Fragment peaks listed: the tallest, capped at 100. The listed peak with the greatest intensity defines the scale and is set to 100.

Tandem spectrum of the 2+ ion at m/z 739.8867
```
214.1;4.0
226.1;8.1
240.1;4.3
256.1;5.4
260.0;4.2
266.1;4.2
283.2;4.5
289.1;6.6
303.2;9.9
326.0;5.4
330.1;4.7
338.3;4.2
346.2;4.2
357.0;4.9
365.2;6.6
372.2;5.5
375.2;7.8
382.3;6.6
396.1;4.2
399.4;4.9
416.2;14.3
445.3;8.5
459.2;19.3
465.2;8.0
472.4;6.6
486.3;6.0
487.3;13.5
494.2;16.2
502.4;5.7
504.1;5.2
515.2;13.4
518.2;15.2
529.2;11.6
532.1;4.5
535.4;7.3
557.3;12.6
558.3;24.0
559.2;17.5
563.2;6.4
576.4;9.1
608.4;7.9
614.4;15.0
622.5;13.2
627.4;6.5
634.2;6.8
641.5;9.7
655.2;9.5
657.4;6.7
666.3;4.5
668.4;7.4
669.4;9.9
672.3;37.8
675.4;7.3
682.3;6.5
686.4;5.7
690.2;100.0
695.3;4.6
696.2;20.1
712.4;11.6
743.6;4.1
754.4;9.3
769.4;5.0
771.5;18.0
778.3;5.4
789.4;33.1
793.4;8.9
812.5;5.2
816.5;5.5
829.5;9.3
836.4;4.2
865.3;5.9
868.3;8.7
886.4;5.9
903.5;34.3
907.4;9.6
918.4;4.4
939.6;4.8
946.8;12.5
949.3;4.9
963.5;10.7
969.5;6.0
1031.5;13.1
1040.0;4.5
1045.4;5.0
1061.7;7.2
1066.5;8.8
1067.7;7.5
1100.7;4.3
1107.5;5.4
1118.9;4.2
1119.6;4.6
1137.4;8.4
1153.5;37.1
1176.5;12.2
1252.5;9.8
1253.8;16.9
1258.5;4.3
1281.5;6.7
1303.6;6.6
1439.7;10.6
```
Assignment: LLVSYNVGDSQQR - 99%
PTMs: none; Error: +4.3 ppm; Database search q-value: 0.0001; Order taken from the database: N6-V7, G8-D9, S10-Q11, Q12-R13
Annotation:
- 303.2: y2 +QR
- 518.2: y4 +SQ
- 690.2: y6 +GD
- 903.5: y8 +NV
- 1066.5: y9 +Y
- 1153.5: y10 +S
- 1252.5: y11 +V
- 576.4: b5
- 1176.5: b11
- 886.4: y8-NH3
- 558.3: b5-H2O
- 672.3: b6-H2O
- 829.5: b8-NH3
- 1031.5: b10-NH3
- 771.5: b7-H2O or y7-H2O
- 789.4: y7 or b7

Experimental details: The biological source of the sample is Leishmania donovani. Recorded for this sample: strain: HU3; material: promastigote cells; time: mid-logarithmic growth phase; medium: RPMI with 10% fetal bovine serum and hemin. The digestion used trypsin. The experiment used LTQ Orbitrap Velos as its mass spectrometer. The fragment scans are low resolution (about ±0.5 m/z).